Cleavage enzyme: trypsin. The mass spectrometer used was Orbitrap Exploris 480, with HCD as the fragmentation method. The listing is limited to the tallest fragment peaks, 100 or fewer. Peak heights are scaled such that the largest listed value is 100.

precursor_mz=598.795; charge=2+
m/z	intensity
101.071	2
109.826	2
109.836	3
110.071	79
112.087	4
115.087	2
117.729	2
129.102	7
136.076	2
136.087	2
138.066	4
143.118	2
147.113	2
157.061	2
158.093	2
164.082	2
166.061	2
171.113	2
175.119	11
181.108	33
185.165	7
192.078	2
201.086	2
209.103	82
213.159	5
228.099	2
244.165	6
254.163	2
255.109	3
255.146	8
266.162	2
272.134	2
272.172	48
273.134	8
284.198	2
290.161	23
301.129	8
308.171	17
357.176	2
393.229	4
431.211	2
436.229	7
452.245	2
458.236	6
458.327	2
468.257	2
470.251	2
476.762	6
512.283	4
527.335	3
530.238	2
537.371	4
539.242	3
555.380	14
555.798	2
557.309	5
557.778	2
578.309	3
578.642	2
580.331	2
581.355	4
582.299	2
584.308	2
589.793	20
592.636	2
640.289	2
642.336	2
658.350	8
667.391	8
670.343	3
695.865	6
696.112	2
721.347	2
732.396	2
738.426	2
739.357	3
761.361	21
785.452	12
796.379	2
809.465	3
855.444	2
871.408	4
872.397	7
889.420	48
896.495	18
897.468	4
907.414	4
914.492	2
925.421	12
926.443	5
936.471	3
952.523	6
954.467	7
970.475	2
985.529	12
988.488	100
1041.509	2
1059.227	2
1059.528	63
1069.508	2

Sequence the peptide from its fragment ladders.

The neutral mass of the precursor (m/z 598.795, 2+) is 1195.575 Da.

Reading the y ions from the C-terminus, with water plus a proton (19.018) as the start:
y1 175.119: +156.101 = R
y2 272.172: +97.053 = P
y? 458.236: +186.064 = maybe W, or A + D, or E + G; order not shown
y? 557.309: +99.073 = V
y? 658.350: +101.041 = T
y? 761.361: +103.011 = C
y? 889.420: +128.059 = Q
y? 988.488: +99.068 = V
y? 1059.528: +71.040 = A
Last y ion to MH+: 137.05 = H

b ions: N-terminus first, starting mass one proton (1.007):
b2 209.103: +208.096 = maybe A + H; order not shown
b3 308.171: +99.068 = V
b4 436.229: +128.058 = Q
b5 539.242: +103.013 = C
b6 640.289: +101.047 = T
b7 739.357: +99.068 = V
b8 796.379: +57.022 = G
b9 925.421: +129.042 = E
From the final b ion to the full peptide (MH+, water subtracted): 253.15 = maybe P + R; order not shown

The matched sequence, HAVQCTVGEPR, has a theoretical mass of 1195.577 Da.

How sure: 0.99
Matched peaks: 175.119 = y1; 272.172 = y2; 458.236 = y4; 557.309 = y5; 658.350 = y6; 761.361 = y7; 889.420 = y8; 988.488 = y9; 1059.528 = y10; 209.103 = b2; 308.171 = b3; 436.229 = b4; 539.242 = b5; 640.289 = b6; 739.357 = b7; 796.379 = b8; 925.421 = b9; 158.093 = y1-NH3; 254.163 = y2-H2O; 255.146 = y2-NH3; 871.408 = y8-H2O; 872.397 = y8-NH3; 970.475 = y9-H2O; 1041.509 = y10-H2O; 290.161 = b3-H2O; 721.347 = b7-H2O; 907.414 = b9-H2O; 181.108 = a2; 589.793 = precursor-H2O++; 143.118 = internal-AV-CO; 171.113 = internal-AV; 101.071 = imm Q; 110.071 = imm H; 112.087 = imm R-NH3